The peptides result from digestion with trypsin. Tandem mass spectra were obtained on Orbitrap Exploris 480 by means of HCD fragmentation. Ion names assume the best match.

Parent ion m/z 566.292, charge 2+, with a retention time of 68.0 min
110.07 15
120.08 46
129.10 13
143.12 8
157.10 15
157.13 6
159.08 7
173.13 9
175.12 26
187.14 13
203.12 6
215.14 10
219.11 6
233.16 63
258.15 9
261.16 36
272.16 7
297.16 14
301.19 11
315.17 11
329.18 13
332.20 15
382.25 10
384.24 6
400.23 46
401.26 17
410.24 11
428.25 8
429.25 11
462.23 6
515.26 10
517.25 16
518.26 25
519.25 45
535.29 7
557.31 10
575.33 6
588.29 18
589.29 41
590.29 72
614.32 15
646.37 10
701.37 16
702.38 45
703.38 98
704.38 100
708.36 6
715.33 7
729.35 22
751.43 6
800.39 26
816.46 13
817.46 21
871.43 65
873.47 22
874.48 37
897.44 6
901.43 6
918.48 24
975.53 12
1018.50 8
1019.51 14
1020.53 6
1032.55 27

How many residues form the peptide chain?
10 residues.

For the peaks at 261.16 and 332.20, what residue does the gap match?
It works out to 71.04, which fits alanine (A) (residue mass 71.04).

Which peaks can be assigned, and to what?
175.12 y1 +R | 400.23 y3 +PQ | 515.26 y4 +D | 614.32 y5 +V | 729.35 y6 +D | 800.39 y7 +A | 871.43 y8 +A | 1018.50 y9 +F | 261.16 b2 +LF | 332.20 b3 +A | 518.26 b5 +AD | 233.16 a2 | 120.08 immonium F

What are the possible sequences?
LFAADVDPQR
Confidence: 99%
Looks chimeric with: VGTGIIAGGPMR, charge 2, m/z 564.81; its peaks: 157.10 b2 | 258.15 b3 | 315.17 b4 | 428.25 b5 | 517.25 y5 | 588.29 y6 | 701.37 y7